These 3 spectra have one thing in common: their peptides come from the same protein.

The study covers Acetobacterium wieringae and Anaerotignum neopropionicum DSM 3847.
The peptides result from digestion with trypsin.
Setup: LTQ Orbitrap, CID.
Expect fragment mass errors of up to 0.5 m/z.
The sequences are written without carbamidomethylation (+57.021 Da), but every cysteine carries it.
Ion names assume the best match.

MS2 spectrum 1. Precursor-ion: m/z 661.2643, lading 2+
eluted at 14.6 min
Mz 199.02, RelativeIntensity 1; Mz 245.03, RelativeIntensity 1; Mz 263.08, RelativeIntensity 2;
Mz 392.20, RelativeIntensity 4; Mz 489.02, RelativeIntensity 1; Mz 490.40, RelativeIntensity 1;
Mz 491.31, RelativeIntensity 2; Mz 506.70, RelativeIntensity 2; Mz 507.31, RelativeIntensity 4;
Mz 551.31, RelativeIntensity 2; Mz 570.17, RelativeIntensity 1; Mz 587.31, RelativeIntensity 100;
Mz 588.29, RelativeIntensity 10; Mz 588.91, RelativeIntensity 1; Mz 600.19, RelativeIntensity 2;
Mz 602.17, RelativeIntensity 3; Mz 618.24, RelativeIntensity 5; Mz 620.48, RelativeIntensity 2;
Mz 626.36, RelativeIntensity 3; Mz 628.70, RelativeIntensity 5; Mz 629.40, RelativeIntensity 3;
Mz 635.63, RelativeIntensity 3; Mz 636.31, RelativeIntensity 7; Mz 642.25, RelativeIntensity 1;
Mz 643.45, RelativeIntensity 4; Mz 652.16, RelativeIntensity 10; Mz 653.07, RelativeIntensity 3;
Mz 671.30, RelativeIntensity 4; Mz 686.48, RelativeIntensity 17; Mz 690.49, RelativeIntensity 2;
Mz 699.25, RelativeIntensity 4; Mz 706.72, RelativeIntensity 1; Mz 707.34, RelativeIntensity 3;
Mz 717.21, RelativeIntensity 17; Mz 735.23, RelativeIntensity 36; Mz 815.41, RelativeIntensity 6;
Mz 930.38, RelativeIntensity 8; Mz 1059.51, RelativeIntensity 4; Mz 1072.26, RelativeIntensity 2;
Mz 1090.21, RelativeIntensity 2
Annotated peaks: y5 at 587.31 | b6 at 735.23 | y6 at 686.48 | b6-H2O at 717.21 | precursor-H2O²⁺ at 652.16 | y5 M+1 at 588.29 | y8 at 930.38 | b5 at 636.31 | y7 at 815.41 | b5-H2O at 618.24 | b4 at 507.31 | y9 at 1059.51 | b3 at 392.20 | a6 at 707.34 | b9-H2O at 1072.26 | b2 at 263.08
Sequences that fit:
1) M(+15.99)DEDEVPEEGR [very high]

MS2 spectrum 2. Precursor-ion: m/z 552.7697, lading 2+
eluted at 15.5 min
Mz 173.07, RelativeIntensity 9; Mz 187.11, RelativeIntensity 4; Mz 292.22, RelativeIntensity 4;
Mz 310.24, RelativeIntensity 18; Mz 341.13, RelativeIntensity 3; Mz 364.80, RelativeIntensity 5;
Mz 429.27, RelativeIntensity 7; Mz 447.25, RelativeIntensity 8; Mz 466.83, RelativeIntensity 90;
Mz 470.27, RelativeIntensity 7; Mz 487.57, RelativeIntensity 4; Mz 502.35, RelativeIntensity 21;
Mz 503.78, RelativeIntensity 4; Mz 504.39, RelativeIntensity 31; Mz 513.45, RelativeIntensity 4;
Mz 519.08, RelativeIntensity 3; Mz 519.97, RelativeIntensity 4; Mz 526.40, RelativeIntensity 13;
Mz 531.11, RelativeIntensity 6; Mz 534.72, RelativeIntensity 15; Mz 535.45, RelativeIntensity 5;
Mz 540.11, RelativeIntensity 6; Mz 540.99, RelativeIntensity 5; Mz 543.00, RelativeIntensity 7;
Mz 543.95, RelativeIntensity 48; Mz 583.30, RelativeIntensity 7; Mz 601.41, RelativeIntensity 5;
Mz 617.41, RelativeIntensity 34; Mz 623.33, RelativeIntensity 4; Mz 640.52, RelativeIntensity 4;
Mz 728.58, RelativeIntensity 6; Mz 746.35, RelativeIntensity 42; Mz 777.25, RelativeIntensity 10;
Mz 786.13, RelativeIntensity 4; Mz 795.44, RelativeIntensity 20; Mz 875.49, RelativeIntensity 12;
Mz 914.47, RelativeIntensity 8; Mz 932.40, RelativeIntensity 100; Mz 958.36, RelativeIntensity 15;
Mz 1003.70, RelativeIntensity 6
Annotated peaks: y8 at 932.40 | y8²⁺ at 466.83 | precursor-H2O²⁺ at 543.95 | y6 at 746.35 | y5 at 617.41 | y4 at 504.39 | y9²⁺ at 502.35 | b8 at 795.44 | y2 at 310.24 | b9 at 958.36 | y7 at 875.49 | b8-H2O at 777.25 | b2 at 173.07 | y3 at 447.25 | y8-H2O at 914.47 | b5-H2O at 470.27 | b6-H2O at 583.30 | y9 at 1003.70 | y6-H2O at 728.58 | b6 at 601.41 | y2-H2O at 292.22 | b7-H2O at 640.52 | b4-H2O at 341.13
Sequences that fit:
1) TAGEELGHYK [very high]

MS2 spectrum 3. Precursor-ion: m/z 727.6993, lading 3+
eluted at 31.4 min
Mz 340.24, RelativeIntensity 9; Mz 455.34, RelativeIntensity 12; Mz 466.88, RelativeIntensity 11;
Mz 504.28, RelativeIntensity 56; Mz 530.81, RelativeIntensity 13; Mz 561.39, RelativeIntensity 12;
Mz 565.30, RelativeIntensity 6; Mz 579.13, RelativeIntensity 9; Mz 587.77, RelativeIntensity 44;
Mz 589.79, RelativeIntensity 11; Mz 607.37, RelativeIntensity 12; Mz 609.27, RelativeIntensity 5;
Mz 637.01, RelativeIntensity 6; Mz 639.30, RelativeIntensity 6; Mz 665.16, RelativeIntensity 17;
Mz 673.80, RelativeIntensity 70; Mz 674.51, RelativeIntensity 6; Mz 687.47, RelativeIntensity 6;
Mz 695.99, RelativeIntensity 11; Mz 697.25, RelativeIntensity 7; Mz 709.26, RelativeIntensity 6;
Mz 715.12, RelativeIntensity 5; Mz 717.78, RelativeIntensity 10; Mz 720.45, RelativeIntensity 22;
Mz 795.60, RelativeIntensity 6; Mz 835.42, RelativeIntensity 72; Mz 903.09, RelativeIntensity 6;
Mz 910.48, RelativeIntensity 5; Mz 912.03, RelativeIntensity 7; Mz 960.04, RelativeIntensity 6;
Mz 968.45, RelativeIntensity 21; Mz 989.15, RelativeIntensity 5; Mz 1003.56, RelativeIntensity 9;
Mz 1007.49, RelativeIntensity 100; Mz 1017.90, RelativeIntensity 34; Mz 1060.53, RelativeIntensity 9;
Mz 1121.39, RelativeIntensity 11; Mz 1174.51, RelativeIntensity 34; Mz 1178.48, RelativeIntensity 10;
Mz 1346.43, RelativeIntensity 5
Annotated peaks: y9 at 1007.49 | b8 at 835.42 | y13²⁺ at 673.80 | y4-H2O or y9²⁺ at 504.28 | b12²⁺ at 587.77 | b12 at 1174.51 | b20²⁺ at 1017.90 | b7 at 720.45 | b19²⁺ at 968.45 | y13-H2O²⁺ or y13-NH3²⁺ at 665.16 | b11²⁺ at 530.81 | y10²⁺ at 561.39 | b6 at 607.37 | b9²⁺ at 466.88 | y11²⁺ at 589.79 | y10 at 1121.39 | y11 at 1178.48 | b11 at 1060.53 | b10 at 1003.56 | b18²⁺ at 912.03 | y7 at 795.60 | b18-H2O²⁺ at 903.09 | y8 at 910.48 | y5 at 609.27 | y13 at 1346.43
Sequences that fit:
1) HVVGDVIDPAGNPDADSYIVK [very high]

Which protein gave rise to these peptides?
Capsid protein (CLNEO_07230, A0A136WGA8, Anaerotignum neopropionicum).

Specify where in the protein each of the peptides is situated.
MDEDEVPEEGR (153-163), TAGEELGHYK (212-221), HVVGDVIDPAGNPDADSYIVK (245-265).

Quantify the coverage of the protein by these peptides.
The covered part amounts to 42 of 288 residues (15%).